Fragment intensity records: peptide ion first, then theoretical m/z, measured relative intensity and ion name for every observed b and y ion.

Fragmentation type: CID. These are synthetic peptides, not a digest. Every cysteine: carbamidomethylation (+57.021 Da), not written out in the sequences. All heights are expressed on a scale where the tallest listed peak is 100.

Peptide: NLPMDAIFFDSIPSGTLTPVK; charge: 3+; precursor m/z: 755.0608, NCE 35
228.134 = 88 <b2>; 246.181 = 2 <y2>; 279.186 = 1 <y5 2+>; 325.187 = 6 <b3>;
343.234 = 5 <y3>; 444.282 = 3 <y4>; 450.263 = 21 <y9 2+>; 456.228 = 12 <b4>;
506.806 = 1 <y10 2+>; 550.322 = 3 <y11 2+>; 557.366 = 14 <y5>; 571.254 = 15 <b5>;
642.292 = 44 <b6>; 658.413 = 21 <y6>; 681.369 = 21 <y13 2+>; 715.435 = 36 <y7>;
802.467 = 27 <y8>; 811.445 = 22 <y15 2+>; 899.520 = 100 <y9>; 902.444 = 19 <b8>;
904.477 = 18 <y17 2+>; 969.998 = 23 <y18 2+>; 1049.512 = 26 <b9>; 1075.066 = 6 <y20 2+>;
1214.663 = 1 <y12>; 1251.571 = 21 <b11>; 1364.656 = 24 <b12>

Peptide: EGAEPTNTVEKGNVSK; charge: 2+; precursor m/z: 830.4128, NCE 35
234.145 = 2 <y2>; 258.108 = 1 <b3>; 333.213 = 4 <y3>; 387.151 = 4 <b4>;
447.256 = 1 <y4>; 484.204 = 3 <b5>; 504.278 = 12 <y5>; 578.778 = 1 <b11 2+>;
585.251 = 1 <b6>; 632.373 = 26 <y6>; 637.341 = 100 <y12 2+>; 664.310 = 2 <b13 2+>;
699.294 = 4 <b7>; 701.862 = 22 <y13 2+>; 713.844 = 3 <b14 2+>; 757.360 = 5 <b15 2+>;
761.415 = 17 <y7>; 765.892 = 26 <y15 2+>; 800.342 = 8 <b8>; 860.484 = 8 <y8>;
899.411 = 3 <b9>; 961.531 = 18 <y9>; 1028.453 = 8 <b10>; 1075.574 = 9 <y10>;
1156.548 = 2 <b11>; 1176.622 = 5 <y11>; 1213.570 = 3 <b12>; 1273.675 = 62 <y12>;
1327.612 = 3 <b13>; 1402.717 = 1 <y13>; 1426.681 = 10 <b14>; 1513.713 = 7 <b15>;
1530.776 = 1 <y15>

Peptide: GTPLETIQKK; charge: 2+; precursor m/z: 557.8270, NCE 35
159.076 = 1 <b2>; 256.129 = 1 <b3>; 275.208 = 1 <y2>; 309.203 = 1 <y5 2+>;
369.213 = 1 <b4>; 373.724 = 1 <y6 2+>; 403.266 = 1 <y3>; 430.266 = 1 <y7 2+>;
478.792 = 100 <y8 2+>; 484.774 = 1 <b9 2+>; 498.256 = 1 <b5>; 516.350 = 1 <y4>;
529.316 = 1 <y9 2+>; 599.304 = 1 <b6>; 617.398 = 4 <y5>; 712.388 = 1 <b7>;
746.441 = 6 <y6>; 840.446 = 1 <b8>; 859.525 = 2 <y7>; 956.578 = 5 <y8>;
968.541 = 1 <b9>

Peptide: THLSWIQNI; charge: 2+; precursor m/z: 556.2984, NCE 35
220.119 = 1 <b4 2+>; 239.114 = 3 <b2>; 246.145 = 13 <y2>; 313.158 = 1 <b5 2+>;
352.198 = 4 <b3>; 369.700 = 4 <b6 2+>; 374.203 = 20 <y3>; 433.730 = 8 <b7 2+>;
439.230 = 9 <b4>; 487.287 = 14 <y4>; 490.751 = 100 <b8 2+>; 505.775 = 13 <y8 2+>;
625.309 = 6 <b5>; 738.393 = 29 <b6>; 866.452 = 39 <b7>; 980.495 = 13 <b8>

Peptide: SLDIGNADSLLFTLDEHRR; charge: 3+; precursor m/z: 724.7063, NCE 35
299.164 = 1 <y4 2+>; 316.150 = 10 <b3>; 331.220 = 1 <y2>; 413.220 = 1 <y6 2+>;
429.234 = 4 <b4>; 468.279 = 1 <y3>; 486.256 = 2 <b5>; 537.278 = 1 <y8 2+>;
597.322 = 2 <y4>; 600.299 = 1 <b6>; 650.362 = 3 <y10 2+>; 671.336 = 4 <b7>;
693.878 = 5 <y11 2+>; 751.392 = 11 <y12 2+>; 786.363 = 1 <b8>; 786.910 = 11 <y13 2+>;
843.932 = 18 <y14 2+>; 872.442 = 100 <y15 2+>; 873.395 = 18 <b9>; 921.449 = 1 <b17 2+>;
926.480 = 1 <y7>; 928.984 = 30 <y16 2+>; 986.498 = 94 <y17 2+>; 1043.040 = 1 <y18 2+>;
1073.549 = 1 <y8>; 1099.563 = 1 <b11>; 1186.633 = 1 <y9>; 1246.631 = 1 <b12>;
1347.679 = 1 <b13>; 1704.833 = 1 <b16>; 1841.892 = 1 <b17>

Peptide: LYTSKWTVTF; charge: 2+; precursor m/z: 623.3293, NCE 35
267.134 = 73 <y2>; 277.155 = 31 <b2>; 366.202 = 10 <y3>; 378.202 = 12 <b3>;
390.208 = 1 <b6 2+>; 391.216 = 1 <y6 2+>; 465.234 = 3 <b4>; 467.250 = 8 <y4>;
485.256 = 5 <y8 2+>; 490.266 = 3 <b8 2+>; 540.790 = 33 <b9 2+>; 566.787 = 6 <y9 2+>;
593.329 = 19 <b5>; 653.329 = 17 <y5>; 779.409 = 12 <b6>; 781.424 = 9 <y6>;
868.456 = 21 <y7>; 880.456 = 27 <b7>; 969.504 = 100 <y8>; 979.525 = 97 <b8>;
1080.572 = 26 <b9>; 1132.567 = 2 <y9>

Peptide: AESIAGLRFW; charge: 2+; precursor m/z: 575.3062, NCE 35
201.087 = 11 <b2>; 205.097 = 15 <y1>; 288.119 = 9 <b3>; 339.690 = 1 <y5 2+>;
352.166 = 53 <y2>; 375.208 = 1 <y6 2+>; 399.727 = 2 <b8 2+>; 401.203 = 9 <b4>;
431.750 = 1 <y7 2+>; 472.240 = 21 <b5>; 473.261 = 5 <b9 2+>; 475.266 = 13 <y8 2+>;
508.267 = 55 <y3>; 529.262 = 5 <b6>; 539.788 = 2 <y9 2+>; 621.351 = 14 <y4>;
642.346 = 15 <b7>; 678.372 = 100 <y5>; 749.409 = 85 <y6>; 798.447 = 63 <b8>;
862.493 = 10 <y7>; 945.515 = 43 <b9>; 949.525 = 29 <y8>

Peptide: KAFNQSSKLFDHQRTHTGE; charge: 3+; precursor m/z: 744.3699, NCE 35
222.098 = 1 <y4 2+>; 231.129 = 1 <b4 2+>; 295.158 = 1 <b5 2+>; 306.130 = 5 <y3>;
347.208 = 3 <b3>; 350.672 = 1 <y6 2+>; 382.190 = 2 <b7 2+>; 414.702 = 3 <y7 2+>;
443.188 = 6 <y4>; 446.238 = 1 <b8 2+>; 461.251 = 4 <b4>; 483.231 = 44 <y8 2+>;
540.745 = 3 <y9 2+>; 544.236 = 6 <y5>; 576.314 = 5 <b10 2+>; 589.309 = 3 <b5>;
614.279 = 12 <y10 2+>; 633.828 = 28 <b11 2+>; 670.821 = 40 <y11 2+>; 700.337 = 18 <y6>;
702.357 = 100 <b12 2+>; 734.868 = 2 <y12 2+>; 763.373 = 4 <b7>; 766.386 = 9 <b13 2+>;
778.384 = 7 <y13 2+>; 828.396 = 20 <y7>; 844.437 = 14 <b14 2+>; 891.468 = 10 <b8>;
894.961 = 4 <b15 2+>; 942.951 = 39 <y16 2+>; 965.455 = 54 <y8>; 1004.552 = 3 <b9>;
1080.482 = 9 <y9>; 1151.621 = 3 <b10>; 1227.550 = 6 <y10>; 1266.648 = 23 <b11>;
1340.634 = 2 <y11>; 1403.707 = 1 <b12>; 1468.729 = 1 <y12>; 1531.765 = 1 <b13>;
1555.761 = 1 <y13>; 1642.793 = 1 <y14>

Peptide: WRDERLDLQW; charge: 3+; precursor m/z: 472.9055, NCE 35
172.097 = 1 <b2 2+>; 205.097 = 11 <y1>; 294.132 = 1 <b4 2+>; 333.156 = 1 <y2>;
343.188 = 1 <b2>; 372.183 = 1 <b5 2+>; 415.730 = 1 <y6 2+>; 428.725 = 1 <b6 2+>;
446.240 = 1 <y3>; 458.215 = 3 <b3>; 480.251 = 1 <y7 2+>; 486.238 = 2 <b7 2+>;
542.780 = 11 <b8 2+>; 561.267 = 1 <y4>; 587.257 = 1 <b4>; 606.810 = 100 <b9 2+>;
615.815 = 1 <y9 2+>; 674.351 = 1 <y5>; 743.358 = 1 <b5>; 830.452 = 1 <y6>;
856.442 = 1 <b6>; 1084.553 = 1 <b8>

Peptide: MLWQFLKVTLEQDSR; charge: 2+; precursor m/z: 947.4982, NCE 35
377.178 = 3 <y3>; 431.211 = 4 <b3>; 474.243 = 1 <y8 2+>; 474.262 = 1 <b7 2+>;
505.237 = 17 <y4>; 538.291 = 1 <y9 2+>; 559.270 = 6 <b4>; 574.320 = 1 <b9 2+>;
594.833 = 1 <y10 2+>; 634.279 = 19 <y5>; 668.367 = 3 <y11 2+>; 695.384 = 1 <b11 2+>;
706.338 = 17 <b5>; 732.396 = 9 <y12 2+>; 747.363 = 22 <y6>; 759.413 = 1 <b12 2+>;
816.926 = 6 <b13 2+>; 819.422 = 20 <b6>; 825.436 = 46 <y13 2+>; 848.411 = 100 <y7>;
860.442 = 1 <b14 2+>; 881.978 = 9 <y14 2+>; 947.517 = 1 <b7>; 1046.586 = 43 <b8>;
1075.574 = 83 <y9>; 1147.633 = 9 <b9>; 1188.658 = 55 <y10>; 1260.717 = 6 <b10>;
1335.727 = 42 <y11>; 1389.760 = 10 <b11>; 1463.785 = 11 <y12>; 1517.818 = 3 <b12>;
1632.845 = 32 <b13>; 1649.865 = 3 <y13>; 1719.877 = 2 <b14>; 1762.949 = 1 <y14>

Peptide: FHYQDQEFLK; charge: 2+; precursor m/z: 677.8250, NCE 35
260.197 = 2 <y2>; 285.135 = 48 <b2>; 346.145 = 1 <b5 2+>; 390.200 = 1 <y6 2+>;
407.265 = 6 <y3>; 410.175 = 1 <b6 2+>; 448.198 = 19 <b3>; 454.230 = 1 <y7 2+>;
474.696 = 1 <b7 2+>; 535.761 = 1 <y8 2+>; 536.308 = 3 <y4>; 548.230 = 2 <b8 2+>;
576.257 = 4 <b4>; 604.291 = 39 <y9 2+>; 604.772 = 39 <b9 2+>; 664.366 = 16 <y5>;
691.283 = 11 <b5>; 779.393 = 11 <y6>; 819.342 = 2 <b6>; 907.452 = 24 <y7>;
948.385 = 6 <b7>; 1070.515 = 100 <y8>; 1095.453 = 7 <b8>; 1207.574 = 1 <y9>;
1208.537 = 9 <b9>